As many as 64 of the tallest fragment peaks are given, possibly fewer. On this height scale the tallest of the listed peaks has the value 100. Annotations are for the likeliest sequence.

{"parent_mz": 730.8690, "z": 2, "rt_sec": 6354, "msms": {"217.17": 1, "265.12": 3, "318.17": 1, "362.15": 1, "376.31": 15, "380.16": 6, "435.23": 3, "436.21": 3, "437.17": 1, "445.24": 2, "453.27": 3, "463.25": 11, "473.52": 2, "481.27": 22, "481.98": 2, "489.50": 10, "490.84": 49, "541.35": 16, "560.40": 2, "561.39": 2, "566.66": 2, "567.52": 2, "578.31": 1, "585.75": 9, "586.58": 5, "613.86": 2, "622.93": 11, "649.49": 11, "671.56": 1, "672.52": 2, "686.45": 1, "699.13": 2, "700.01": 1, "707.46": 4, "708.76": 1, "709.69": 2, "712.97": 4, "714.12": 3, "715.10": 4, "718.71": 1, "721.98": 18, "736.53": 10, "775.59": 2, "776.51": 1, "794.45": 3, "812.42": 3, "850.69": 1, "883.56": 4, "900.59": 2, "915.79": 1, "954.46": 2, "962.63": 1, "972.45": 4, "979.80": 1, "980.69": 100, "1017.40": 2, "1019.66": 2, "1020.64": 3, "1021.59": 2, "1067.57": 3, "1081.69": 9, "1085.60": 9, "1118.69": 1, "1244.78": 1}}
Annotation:
376.31,y(1) +K(+229.16)
489.50,y(2) +L
649.49,y(3) +C(+57.02)
736.53,y(4) +S
883.56,y(5) +F
980.69,y(6) +P
490.84,y(6)++
1081.69,y(7) +T
541.35,y(7)++
622.93,y(8)++ +Y
380.16,b(3) +TDY
481.27,b(4) +T
578.31,b(5) +P
812.42,b(7) +FS
972.45,b(8) +C(+57.02)
1085.60,b(9) +L
481.98,y(6)-H2O++
463.25,b(4)-H2O
707.46,b(6)-H2O
794.45,b(7)-H2O
1067.57,b(9)-H2O
453.27,a(4)
721.98,parent-H2O++
ID: TDYTPFSC(+57.02)LK(+229.16)
Match confidence: near certain, 99%
Could also be: none
Modified residues: carbamidomethylation on C8 and a TMT 6/10/11-plex tag on K10 | Molecular formula: C63[13C]4H102N13[15N]O20S | Calculated mass: 1459.7220 Da | Precursor error: +1.0 ppm | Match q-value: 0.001 | Taxon: Homo sapiens | Measured neutral mass: 1459.723 Da | Residues the ladder does not order: T1-D2

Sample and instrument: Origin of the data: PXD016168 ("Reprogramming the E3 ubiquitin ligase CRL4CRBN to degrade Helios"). The origin of the sample is Homo sapiens. Digestion of the proteins employed trypsin. Mass spectrometer Orbitrap Fusion Lumos, fragmentation CID. Fragments were measured at unit resolution, so match them within 0.5 m/z.